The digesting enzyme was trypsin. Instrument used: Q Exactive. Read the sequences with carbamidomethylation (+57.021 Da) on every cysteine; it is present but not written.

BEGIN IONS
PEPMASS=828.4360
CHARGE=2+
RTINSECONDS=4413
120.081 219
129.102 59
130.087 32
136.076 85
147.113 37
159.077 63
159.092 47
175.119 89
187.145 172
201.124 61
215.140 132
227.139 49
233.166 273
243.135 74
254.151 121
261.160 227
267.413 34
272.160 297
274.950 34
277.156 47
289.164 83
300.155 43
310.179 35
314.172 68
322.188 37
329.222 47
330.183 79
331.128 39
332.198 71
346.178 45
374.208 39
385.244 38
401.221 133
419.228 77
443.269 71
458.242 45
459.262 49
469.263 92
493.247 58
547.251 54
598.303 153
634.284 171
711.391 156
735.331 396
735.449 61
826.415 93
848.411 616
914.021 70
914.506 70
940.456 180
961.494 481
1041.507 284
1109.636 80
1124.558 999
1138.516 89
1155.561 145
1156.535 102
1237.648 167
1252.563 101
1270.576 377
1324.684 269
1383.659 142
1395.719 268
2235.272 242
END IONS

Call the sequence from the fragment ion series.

In neutral form, the 2+ precursor at m/z 828.4360 has a mass of 1654.857 Da.

y series | from C-terminus | start H2O + H+ (19.018):
y1 175.119: +156.101 = R
y ion 289.164: +114.045 = tentatively N, or G + G
y ion 547.251: +258.087 = tentatively E + E
y ion 634.284: +87.033 = S
y ion 735.331: +101.047 = T
y ion 848.411: +113.080 = L/I
y ion 961.494: +113.083 = L/I
y ion 1124.558: +163.064 = Y
y ion 1237.648: +113.090 = L/I
y ion 1324.684: +87.036 = S
y ion 1395.719: +71.035 = A
Difference between MH+ and the last y ion: 260.15 = tentatively F + L/I, order unknown

b series read N-terminus first; origin at a proton (1.007):
b2 261.160: +260.153 = tentatively F + L/I, order unknown
b3 332.198: +71.038 = A
b4 419.228: +87.030 = S
b ion 1109.636: +690.408 = a gap that this step does not resolve

From these steps alone: [gap 260.153]ASLYLLTS[gap 258.087][gap 114.045]R. I and L are not distinguished.

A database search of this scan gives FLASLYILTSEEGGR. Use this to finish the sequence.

260.153 = FL (calculated 260.152)
258.087 = EE (calculated 258.085)
114.045 = GG (calculated 114.043)
Its calculated mass is 1654.857 Da, and the precursor gives 1654.857.

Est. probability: 0.99
Fragment ions: y1 +R (175.119), y3 +GG (289.164), y5 +EE (547.251), y6 +S (634.284), y7 +T (735.331), y8 +L (848.411), y9 +I (961.494), y10 +Y (1124.558), y11 +L (1237.648), y12 +S (1324.684), y13 +A (1395.719), b2 +FL (261.160), b3 +A (332.198), b4 +S (419.228), b10 (1109.636), b4-H2O (401.221), a2 (233.166), internal-LT-CO (187.145), internal-SL (201.124), internal-LT (215.140), internal-LY (277.156), F immonium (120.081), Y immonium (136.076)
Probable second peptide in the scan: TGLLDNTNDIEFFR, 2+, precursor 827.91. Ions: b2 (159.077), b3 (272.160), y2 (322.188), b4 (385.244), y4 (598.303), y5 (711.391), y6 (826.415), y7 (940.456), y8 (1041.507), y10 (1270.576), y11 (1383.659)